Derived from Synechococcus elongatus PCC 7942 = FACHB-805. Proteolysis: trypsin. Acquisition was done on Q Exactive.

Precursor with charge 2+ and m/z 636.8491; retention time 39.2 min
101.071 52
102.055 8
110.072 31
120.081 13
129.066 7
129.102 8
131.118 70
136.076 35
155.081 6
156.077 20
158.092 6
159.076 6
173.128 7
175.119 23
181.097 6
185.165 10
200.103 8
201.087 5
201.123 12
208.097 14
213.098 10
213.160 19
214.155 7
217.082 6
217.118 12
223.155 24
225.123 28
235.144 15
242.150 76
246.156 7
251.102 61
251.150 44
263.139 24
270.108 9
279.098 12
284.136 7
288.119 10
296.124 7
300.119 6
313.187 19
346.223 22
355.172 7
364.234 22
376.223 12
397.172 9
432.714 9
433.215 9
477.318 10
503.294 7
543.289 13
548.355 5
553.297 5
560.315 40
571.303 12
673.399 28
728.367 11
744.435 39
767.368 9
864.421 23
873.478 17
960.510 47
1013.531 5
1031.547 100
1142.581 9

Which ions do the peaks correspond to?
175.119 is y1, 503.294 is y4, 560.315 is y5, 673.399 is y6, 744.435 is y7, 873.478 is y8, 960.510 is y9, 1031.547 is y10, 242.150 is b2, 313.187 is b3, 158.092 is y1-NH3, 543.289 is y5-NH3, 1013.531 is y10-H2O, 1142.581 is y11-NH3, 571.303 is y11-H2O++, 225.123 is b2-NH3, 214.155 is a2, 270.108 is int(ASE-H2O), 288.119 is int(ASE), 101.071 is Imm-Q, 102.055 is Imm-E

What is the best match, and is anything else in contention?
LQASEALGSQLR (firm, 99%)

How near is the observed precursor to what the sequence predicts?
Theoretical m/z 636.8490; mass error +0.2 ppm.

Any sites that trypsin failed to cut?
Zero missed sites.

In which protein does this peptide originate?
Peptidase C14 caspase domain-containing protein (Synpcc7942_0296, Q31RJ1), residues 321 to 332 (not unique: other genes encoding it, 1).